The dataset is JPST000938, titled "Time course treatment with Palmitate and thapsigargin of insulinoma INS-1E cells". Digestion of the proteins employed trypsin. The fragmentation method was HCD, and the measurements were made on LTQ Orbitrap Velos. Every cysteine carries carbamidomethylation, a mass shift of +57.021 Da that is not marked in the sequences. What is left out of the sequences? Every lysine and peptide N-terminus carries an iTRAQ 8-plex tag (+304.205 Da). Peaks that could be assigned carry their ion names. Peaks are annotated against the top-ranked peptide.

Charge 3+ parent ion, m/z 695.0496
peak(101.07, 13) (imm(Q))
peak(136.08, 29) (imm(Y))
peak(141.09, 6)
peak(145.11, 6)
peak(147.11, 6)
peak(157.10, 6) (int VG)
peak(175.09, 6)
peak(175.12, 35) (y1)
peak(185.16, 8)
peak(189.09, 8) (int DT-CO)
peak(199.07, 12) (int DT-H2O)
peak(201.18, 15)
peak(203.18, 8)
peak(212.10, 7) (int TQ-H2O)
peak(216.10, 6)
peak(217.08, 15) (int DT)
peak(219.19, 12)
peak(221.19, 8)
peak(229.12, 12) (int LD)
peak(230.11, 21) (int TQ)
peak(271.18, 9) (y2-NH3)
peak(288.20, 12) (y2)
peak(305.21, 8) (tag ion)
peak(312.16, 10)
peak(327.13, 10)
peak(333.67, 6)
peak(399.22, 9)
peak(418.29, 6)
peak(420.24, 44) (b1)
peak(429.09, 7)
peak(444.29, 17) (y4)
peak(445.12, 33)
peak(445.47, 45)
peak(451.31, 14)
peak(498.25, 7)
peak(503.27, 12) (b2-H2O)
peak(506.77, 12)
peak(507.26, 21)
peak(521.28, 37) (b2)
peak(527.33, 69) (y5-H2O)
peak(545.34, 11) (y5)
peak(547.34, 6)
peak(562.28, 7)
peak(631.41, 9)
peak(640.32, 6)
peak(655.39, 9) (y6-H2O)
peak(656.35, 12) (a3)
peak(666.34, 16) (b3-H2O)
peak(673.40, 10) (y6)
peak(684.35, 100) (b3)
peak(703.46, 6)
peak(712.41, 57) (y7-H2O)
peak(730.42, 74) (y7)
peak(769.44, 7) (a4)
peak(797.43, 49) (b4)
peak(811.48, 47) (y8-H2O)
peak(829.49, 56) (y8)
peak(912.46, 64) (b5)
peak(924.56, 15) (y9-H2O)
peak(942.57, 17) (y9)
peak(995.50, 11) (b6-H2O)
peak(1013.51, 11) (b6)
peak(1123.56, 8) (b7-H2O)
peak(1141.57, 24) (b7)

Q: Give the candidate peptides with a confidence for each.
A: DTYLDTQIVGQTGVIR 99%